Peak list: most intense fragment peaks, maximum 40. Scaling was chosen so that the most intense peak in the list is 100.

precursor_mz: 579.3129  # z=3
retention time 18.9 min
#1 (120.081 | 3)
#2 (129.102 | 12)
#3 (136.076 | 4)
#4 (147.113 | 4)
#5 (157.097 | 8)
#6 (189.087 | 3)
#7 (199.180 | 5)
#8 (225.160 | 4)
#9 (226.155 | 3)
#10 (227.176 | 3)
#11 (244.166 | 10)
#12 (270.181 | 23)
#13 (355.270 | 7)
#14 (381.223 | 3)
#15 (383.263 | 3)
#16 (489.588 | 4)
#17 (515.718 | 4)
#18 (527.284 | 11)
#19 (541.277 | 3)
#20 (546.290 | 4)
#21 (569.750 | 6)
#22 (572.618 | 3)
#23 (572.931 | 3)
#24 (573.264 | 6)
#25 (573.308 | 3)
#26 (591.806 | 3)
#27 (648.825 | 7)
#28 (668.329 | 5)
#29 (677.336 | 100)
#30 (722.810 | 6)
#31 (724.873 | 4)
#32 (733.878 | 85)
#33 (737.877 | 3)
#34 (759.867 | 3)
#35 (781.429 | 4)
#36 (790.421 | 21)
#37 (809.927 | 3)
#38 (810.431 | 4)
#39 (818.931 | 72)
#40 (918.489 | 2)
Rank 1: VGLLGNTYHGSQKHPK, probability 99%
PTMs: none
Explained intensity: 91%
Bond coverage: 12 of 15
Measured neutral mass: 1734.917 Da
Order not fixed by the main ion series: G10-K13
What each peak is:
  129.10 a2
  136.08 immonium Y
  147.11 y1
  157.10 b2
  199.18 internal LL-CO
  226.16 y2-H2O
  227.18 internal LL
  244.17 y2
  270.18 b3
  355.27 a4
  381.22 y3
  383.26 b4
  489.59 y13 3+
  527.28 y14 3+
  541.28 y9 2+
  546.29 y15 3+
  573.31 precursor-H2O 3+
  591.81 y10 2+
  648.83 y11 2+
  668.33 y12-H2O 2+
  677.34 y12 2+
  724.87 y13-H2O 2+
  733.88 y13 2+
  737.88 b14-H2O 2+
  781.43 y7
  790.42 y14 2+
  809.93 y15-H2O 2+
  810.43 y15-H2O 2+ isotope
  818.93 y15 2+
  918.49 y8

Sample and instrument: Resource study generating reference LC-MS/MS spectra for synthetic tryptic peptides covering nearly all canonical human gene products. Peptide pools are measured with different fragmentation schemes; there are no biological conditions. Sample details: run type: standard. The fragmentation method was HCD. Origin: chemical peptide synthesis.